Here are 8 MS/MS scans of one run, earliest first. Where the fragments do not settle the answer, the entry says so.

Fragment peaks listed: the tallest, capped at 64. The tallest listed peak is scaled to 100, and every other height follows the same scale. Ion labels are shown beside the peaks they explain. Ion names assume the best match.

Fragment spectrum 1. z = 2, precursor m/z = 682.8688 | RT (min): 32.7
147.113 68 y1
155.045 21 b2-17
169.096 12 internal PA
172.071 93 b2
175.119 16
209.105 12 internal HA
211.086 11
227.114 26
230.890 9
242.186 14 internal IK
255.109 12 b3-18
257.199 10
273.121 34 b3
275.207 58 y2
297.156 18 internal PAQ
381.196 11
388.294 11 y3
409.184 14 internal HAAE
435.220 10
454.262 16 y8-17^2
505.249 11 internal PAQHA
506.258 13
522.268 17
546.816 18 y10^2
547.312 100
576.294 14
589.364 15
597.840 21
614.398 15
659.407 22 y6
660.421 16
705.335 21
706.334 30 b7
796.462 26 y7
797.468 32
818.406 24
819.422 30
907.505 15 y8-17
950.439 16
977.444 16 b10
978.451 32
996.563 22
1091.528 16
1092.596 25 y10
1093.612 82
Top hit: GNTPAQHAAEIKK
Assignment confidence: very high
Alternative assignments: none close
Formula: C58H97N19O19
Observed mass: 1363.723 Da
Order not shown by the fragments: G1-N2, P4-Q6, A8-E10

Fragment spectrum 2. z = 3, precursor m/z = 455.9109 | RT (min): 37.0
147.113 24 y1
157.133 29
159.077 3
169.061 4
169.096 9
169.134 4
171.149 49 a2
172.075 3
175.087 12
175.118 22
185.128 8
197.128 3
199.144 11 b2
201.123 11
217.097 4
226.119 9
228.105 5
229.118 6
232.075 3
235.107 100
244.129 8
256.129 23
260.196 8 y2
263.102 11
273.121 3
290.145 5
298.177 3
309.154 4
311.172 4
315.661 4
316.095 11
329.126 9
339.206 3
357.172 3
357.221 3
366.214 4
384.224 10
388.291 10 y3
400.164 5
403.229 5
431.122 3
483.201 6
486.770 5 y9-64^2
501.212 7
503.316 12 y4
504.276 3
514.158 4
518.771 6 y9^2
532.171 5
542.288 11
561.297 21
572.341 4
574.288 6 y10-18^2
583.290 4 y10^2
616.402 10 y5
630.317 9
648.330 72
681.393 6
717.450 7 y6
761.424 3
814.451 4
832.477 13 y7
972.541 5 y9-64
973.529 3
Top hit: VVEGM[Oxidation]DTIDKIK as its M+2 isotope
Assignment confidence: very high
Alternative assignments: none close
Formula: C58H102N14O21S
Observed mass: 1364.711 Da (M+2 peak)
Order not shown by the fragments: G4-M5

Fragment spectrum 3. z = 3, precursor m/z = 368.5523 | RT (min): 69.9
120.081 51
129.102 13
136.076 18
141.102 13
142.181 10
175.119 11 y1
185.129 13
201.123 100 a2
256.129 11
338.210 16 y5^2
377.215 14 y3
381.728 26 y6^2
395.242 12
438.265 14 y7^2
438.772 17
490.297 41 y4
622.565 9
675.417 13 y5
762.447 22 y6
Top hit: DLLSK[Carbamidomethyl]LTTR
Assignment confidence: high
Alternative assignments: none close
Formula: C47H86N14O16
Observed mass: 1102.635 Da
Order not shown by the fragments: D1-L2

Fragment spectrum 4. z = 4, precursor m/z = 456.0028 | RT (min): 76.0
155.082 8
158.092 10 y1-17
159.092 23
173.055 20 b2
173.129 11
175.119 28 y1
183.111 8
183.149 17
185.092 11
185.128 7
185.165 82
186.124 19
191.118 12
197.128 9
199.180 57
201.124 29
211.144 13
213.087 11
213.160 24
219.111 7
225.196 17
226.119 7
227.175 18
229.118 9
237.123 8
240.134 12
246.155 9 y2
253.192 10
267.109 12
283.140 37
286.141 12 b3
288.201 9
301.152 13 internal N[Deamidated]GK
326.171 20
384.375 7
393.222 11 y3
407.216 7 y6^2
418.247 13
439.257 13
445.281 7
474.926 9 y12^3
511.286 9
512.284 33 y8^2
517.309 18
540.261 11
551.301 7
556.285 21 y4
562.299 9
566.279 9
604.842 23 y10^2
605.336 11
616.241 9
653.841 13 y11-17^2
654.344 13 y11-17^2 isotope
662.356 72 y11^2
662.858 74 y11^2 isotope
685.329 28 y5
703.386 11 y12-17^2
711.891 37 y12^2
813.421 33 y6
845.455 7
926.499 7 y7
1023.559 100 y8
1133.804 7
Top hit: GDIIVN[Deamidated]GKPIKEYFAR
Assignment confidence: high
Alternative assignments: none close
Formula: C84H133N21O24
Observed mass: 1819.982 Da
Order not shown by the fragments: G1-D2, G7-K8

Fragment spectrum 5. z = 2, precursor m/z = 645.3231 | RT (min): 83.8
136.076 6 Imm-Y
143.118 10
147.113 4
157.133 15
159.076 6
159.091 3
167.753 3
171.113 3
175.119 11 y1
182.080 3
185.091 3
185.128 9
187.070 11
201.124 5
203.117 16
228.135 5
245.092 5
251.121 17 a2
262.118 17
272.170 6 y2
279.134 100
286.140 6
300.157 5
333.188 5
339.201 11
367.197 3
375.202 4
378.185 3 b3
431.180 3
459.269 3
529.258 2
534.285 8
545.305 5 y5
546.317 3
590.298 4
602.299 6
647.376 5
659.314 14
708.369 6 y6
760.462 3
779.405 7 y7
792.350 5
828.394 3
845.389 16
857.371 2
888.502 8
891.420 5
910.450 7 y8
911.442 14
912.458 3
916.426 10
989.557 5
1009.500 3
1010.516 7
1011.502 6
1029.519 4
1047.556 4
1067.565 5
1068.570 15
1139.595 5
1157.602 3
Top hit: FMVMAYSSVPR as its M+2 isotope
Assignment confidence: high
Alternative assignments: none close
Formula: C58H90N14O15S2
Observed mass: 1288.632 Da (M+2 peak)
Order not shown by the fragments: F1-V3, S7-V9

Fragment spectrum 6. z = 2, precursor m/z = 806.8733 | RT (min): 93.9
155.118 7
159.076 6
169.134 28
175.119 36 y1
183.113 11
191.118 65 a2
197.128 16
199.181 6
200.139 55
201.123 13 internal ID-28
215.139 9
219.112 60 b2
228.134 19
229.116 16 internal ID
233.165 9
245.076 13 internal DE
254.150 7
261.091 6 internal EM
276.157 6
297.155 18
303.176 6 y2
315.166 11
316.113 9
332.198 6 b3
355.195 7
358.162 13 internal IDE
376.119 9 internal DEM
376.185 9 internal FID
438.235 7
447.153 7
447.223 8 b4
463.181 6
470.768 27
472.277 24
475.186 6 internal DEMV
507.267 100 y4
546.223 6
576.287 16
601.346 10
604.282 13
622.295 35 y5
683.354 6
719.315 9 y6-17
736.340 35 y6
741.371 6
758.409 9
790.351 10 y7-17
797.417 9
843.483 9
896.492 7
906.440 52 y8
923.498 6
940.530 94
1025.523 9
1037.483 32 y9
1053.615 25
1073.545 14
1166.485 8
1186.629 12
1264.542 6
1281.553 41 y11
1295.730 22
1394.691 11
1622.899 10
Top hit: AFIDEMVANN[Deamidated]GFQR
Assignment confidence: very high
Alternative assignments: none close
Formula: C70H105N19O23S
Observed mass: 1611.732 Da
Order not shown by the fragments: A1-F2, V7-A8, G11-F12

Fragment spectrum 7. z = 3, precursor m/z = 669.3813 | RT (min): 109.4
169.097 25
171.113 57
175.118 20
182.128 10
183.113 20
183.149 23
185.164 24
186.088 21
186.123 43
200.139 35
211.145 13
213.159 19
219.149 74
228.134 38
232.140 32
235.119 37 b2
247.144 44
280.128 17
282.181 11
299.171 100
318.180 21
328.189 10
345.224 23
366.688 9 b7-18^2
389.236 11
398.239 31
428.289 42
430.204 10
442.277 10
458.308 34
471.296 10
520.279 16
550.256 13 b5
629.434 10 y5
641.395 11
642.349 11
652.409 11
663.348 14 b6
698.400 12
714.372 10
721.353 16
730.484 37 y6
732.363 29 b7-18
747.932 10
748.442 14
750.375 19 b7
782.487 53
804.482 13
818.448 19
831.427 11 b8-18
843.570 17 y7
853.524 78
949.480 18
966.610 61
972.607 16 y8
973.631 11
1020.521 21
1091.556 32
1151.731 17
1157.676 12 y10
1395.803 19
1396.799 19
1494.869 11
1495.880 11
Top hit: HPSEVLSVGQEITAK[Carbamidomethyl]ILK
Assignment confidence: very low
Alternative assignments: HPSEVLSVGQEITAKILK[Carbamidomethyl] (very low)
The fragments leave the site open.
Observed mass: 2005.122 Da

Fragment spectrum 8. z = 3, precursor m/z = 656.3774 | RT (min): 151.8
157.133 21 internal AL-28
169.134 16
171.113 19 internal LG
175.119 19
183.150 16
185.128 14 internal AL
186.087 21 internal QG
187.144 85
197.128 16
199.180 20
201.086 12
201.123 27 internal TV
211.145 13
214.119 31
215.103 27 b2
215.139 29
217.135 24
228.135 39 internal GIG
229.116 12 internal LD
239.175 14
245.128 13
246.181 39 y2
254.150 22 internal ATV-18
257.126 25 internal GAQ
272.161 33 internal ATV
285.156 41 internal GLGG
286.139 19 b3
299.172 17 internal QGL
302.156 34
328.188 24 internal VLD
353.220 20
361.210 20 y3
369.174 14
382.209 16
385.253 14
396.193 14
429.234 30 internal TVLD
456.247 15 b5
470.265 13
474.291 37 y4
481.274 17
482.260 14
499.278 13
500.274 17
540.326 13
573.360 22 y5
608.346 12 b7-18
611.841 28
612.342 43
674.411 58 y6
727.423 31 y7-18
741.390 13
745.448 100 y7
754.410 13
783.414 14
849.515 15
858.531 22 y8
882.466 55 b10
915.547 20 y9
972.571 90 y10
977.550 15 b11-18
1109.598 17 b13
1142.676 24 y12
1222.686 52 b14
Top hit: VN[Deamidated]ALGIGAQGLGGLATVLDVK
Assignment confidence: high
Alternative assignments: VNALGIGAQ[Deamidated]GLGGLATVLDVK (very low)
The fragments leave the site open.
Formula: C87H151N23O28
Observed mass: 1966.110 Da
Order not shown by the fragments: V1-N2, L4-G5, I6-Q9, V20-K21

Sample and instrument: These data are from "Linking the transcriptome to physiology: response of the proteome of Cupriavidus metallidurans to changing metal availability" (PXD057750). The sample was prepared from Cupriavidus metallidurans CH34. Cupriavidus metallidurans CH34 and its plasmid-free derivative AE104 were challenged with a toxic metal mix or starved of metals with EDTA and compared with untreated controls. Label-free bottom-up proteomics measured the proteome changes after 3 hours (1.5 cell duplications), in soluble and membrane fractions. Sample conditions: medium: Tris-buffered mineral salt medium with sodium gluconate. Proteins were proteolysed with trypsin. Measured on Orbitrap Exploris 480 (HCD).